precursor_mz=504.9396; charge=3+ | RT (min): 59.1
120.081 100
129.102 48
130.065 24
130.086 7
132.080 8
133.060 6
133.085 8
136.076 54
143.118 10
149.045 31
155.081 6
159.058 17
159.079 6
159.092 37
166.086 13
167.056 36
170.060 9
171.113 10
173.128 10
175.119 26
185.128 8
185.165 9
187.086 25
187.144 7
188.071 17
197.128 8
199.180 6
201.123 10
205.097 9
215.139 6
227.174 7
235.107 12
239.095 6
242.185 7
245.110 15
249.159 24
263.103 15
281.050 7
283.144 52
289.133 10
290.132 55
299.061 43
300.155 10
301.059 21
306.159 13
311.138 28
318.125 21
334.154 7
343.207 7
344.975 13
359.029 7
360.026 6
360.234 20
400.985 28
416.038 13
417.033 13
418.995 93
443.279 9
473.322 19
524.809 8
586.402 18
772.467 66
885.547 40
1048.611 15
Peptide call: MWFYIGEIIGKR [99%]
Modifications: none; Theoretical neutral mass: 1511.7959 Da; Share of listed intensity explained: 39%; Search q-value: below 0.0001; Organism: Mus musculus; Observed mass: 1511.797 Da
Marked peaks:
120.081 100 Imm-F
129.102 48 none
130.065 24 none
130.086 7 none
132.080 8 none
133.060 6 none
133.085 8 none
136.076 54 Imm-Y
143.118 10 none
149.045 31 none
155.081 6 none
159.058 17 none
159.079 6 none
159.092 37 Imm-W
166.086 13 none
167.056 36 none
170.060 9 none
171.113 10 none
173.128 10 none
175.119 26 y1
185.128 8 none
185.165 9 none
187.086 25 none
187.144 7 none
188.071 17 none
197.128 8 none
199.180 6 none
201.123 10 none
205.097 9 none
215.139 6 none
227.174 7 none
235.107 12 none
239.095 6 none
242.185 7 none
245.110 15 none
249.159 24 none
263.103 15 none
281.050 7 none
283.144 52 none
289.133 10 none
290.132 55 a2
299.061 43 none
300.155 10 IGE internal
301.059 21 none
306.159 13 none
311.138 28 none
318.125 21 b2
334.154 7 none
343.207 7 y3-NH3
344.975 13 none
359.029 7 none
360.026 6 none
360.234 20 y3
400.985 28 none
416.038 13 none
417.033 13 none
418.995 93 none
443.279 9 y8^2+
473.322 19 y4
524.809 8 y9^2+
586.402 18 y5
772.467 66 y7
885.547 40 y8
1048.611 15 y9

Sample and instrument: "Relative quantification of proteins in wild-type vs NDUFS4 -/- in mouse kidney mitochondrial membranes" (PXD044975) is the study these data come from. The analysed material came from Mus musculus. Experimental condition: material: kidney mitochondrial membranes; genotype: Ndufs4 knockout (-/-); health: Leigh syndrome model; time: age 4-5 weeks. The enzyme used for digestion was trypsin. The fragmentation method was HCD, and the measurements were made on Q Exactive HF.